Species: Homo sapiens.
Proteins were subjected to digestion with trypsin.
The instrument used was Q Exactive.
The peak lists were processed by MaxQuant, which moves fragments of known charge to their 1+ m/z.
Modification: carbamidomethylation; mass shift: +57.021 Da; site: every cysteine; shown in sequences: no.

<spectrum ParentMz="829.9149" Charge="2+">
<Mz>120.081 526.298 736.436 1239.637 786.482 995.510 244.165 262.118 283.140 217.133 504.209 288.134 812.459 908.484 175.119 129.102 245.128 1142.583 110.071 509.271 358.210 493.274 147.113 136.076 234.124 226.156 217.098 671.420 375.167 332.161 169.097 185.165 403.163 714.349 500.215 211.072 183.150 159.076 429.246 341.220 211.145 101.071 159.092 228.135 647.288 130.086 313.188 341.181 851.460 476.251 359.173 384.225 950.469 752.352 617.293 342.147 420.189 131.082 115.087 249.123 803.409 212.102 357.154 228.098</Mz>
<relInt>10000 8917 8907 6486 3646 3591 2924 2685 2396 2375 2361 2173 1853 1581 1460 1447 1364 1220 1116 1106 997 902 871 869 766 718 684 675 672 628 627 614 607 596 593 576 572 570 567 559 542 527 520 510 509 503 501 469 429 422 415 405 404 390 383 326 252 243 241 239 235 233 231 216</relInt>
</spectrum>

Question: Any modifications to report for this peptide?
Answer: No, nothing to report.

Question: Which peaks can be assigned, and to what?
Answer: 147.113 y1; 244.165 y2; 358.210 y3; 429.246 y4; 526.298 y5; 736.436 y7; 851.460 y8; 908.484 y9; 995.510 y10; 1142.583 y11; 1239.637 y12; 159.076 b2; 420.189 b4; 129.102 y1-H2O; 130.086 y1-NH3; 226.156 y2-H2O; 341.181 y3-NH3; 509.271 y5-NH3; 288.134 b3-H2O; 403.163 b4-NH3; 500.215 b5-NH3; 647.288 b6-NH3; 131.082 a2; 169.097 int. PA; 183.150 int. PL-CO; 211.145 int. PL; 212.102 int. NP; 217.133 int. PF-CO; 234.124 int. FN-CO; 245.128 int. PF; 249.123 int. TF; 262.118 int. FN; 283.140 int. PAN; 332.161 int. PFS; 359.173 int. FNP; 493.274 int. PLPAN; 504.209 int. PFSGD; 120.081 immonium F

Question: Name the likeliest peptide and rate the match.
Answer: GTFNPFSGDPLPANPK (0.99)

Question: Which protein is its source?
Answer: 1-phosphatidylinositol 4,5-bisphosphate phosphodiesterase eta-1 (PLCH1, Q4KWH8), residues 716 to 731.

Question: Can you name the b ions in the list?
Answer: b2 and b4.

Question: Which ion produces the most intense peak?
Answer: At m/z 120.081: immonium F, corresponding to the immonium ion of phenylalanine.